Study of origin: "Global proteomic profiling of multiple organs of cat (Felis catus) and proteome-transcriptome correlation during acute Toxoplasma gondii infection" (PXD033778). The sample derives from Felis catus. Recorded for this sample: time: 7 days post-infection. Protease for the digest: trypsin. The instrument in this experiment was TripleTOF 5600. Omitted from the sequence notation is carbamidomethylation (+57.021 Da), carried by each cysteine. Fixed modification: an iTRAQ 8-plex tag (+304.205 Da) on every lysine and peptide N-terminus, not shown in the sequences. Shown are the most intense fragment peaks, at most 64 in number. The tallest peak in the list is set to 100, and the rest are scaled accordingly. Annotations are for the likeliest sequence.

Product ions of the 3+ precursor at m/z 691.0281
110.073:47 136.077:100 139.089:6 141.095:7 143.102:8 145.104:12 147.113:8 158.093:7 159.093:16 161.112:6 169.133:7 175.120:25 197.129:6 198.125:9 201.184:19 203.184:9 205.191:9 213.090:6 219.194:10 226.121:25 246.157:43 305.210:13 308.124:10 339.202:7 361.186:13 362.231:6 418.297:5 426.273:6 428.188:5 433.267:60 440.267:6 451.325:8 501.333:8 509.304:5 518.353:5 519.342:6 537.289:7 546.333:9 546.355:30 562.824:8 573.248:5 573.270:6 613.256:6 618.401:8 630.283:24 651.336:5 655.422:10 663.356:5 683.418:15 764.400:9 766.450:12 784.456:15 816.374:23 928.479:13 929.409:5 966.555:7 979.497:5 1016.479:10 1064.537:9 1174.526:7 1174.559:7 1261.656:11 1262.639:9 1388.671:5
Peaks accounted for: 433.267 [b1] | 110.073 [imm H] | 246.157 [y2] | 546.355 [b2] | 175.120 [y1] | 630.283 [y6] | 816.374 [y7] | 159.093 [imm W] | 784.456 [b4] | 683.418 [b3] | 361.186 [y3] | 766.450 [b4-H2O] | 655.422 [a3] | 1016.479 [y9] | 562.824 [b8-H2O 2+] | 966.555 [b6-H2O] | 158.093 [y1-NH3] | 1174.559 [y11] | 573.270 [y5] | 440.267 [b5-H2O 2+] | 613.256 [y6-NH3] | 213.090 [internal PD] | 518.353 [a2] | 1388.671 [y13]
Shortlist:
* QLHTLSASLWGPDDAR (prob. 0.99)
Molecular formula: C84[13C]7H143N26[15N]O28
Precursor error: -8.5 ppm
Intensity explained: 49%
Cleavages seen: 12 of 15
Protein match: Carbonic anhydrase (CA9, A0ABI7X2J5)
Organism: Felis catus